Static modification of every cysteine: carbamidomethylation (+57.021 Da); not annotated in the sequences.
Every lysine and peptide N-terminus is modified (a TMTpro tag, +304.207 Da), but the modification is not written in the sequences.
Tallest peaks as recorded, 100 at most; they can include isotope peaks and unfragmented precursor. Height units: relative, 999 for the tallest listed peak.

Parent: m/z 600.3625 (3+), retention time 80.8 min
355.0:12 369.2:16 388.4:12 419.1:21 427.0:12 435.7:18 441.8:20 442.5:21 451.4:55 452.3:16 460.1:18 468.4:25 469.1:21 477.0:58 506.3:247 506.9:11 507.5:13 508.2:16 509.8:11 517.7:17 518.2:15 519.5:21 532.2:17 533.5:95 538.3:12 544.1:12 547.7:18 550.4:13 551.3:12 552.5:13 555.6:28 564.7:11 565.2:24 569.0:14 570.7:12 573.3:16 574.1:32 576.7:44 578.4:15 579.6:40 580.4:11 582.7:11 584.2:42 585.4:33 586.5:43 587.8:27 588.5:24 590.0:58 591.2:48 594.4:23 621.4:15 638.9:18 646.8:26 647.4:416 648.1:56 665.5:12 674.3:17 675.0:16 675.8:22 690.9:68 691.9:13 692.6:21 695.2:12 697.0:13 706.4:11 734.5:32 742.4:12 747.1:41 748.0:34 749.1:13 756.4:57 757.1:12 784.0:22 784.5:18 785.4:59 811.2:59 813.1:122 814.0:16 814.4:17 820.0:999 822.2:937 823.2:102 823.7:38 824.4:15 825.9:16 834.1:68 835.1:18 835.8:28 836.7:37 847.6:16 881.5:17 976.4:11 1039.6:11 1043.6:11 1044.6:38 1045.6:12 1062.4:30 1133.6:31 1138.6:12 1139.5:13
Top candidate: KTNIIDSMLR - high
Theoretical neutral mass: 1798.0632 Da
Error: +1.4 ppm
Intensity explained: 22%
Bonds covered: 7 of 9
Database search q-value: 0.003
Residues the ladder does not order: T2-I4
Peak labels: 419.1 y3, 506.3 y4, 734.5 y6, 1062.4 y9, 533.5 b4++, 590.0 b5++, 647.4 b6++, 690.9 b7++, 756.4 b8++, 813.1 b9++

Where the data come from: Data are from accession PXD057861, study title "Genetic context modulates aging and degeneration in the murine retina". Organism(s): Mus musculus. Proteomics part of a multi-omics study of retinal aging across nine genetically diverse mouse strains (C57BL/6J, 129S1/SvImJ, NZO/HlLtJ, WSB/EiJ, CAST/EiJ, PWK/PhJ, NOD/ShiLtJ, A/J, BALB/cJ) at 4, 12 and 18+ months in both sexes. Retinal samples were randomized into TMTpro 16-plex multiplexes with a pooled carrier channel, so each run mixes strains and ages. Sample conditions: material: retina; mixed conditions: nine mouse strains at 4, 12 and 18 months, both sexes, plus pooled carrier channel. Digestion: trypsin. MS/MS on Orbitrap Eclipse, fragmentation by CID. Fragment masses are of low resolution, good to about 0.5 m/z.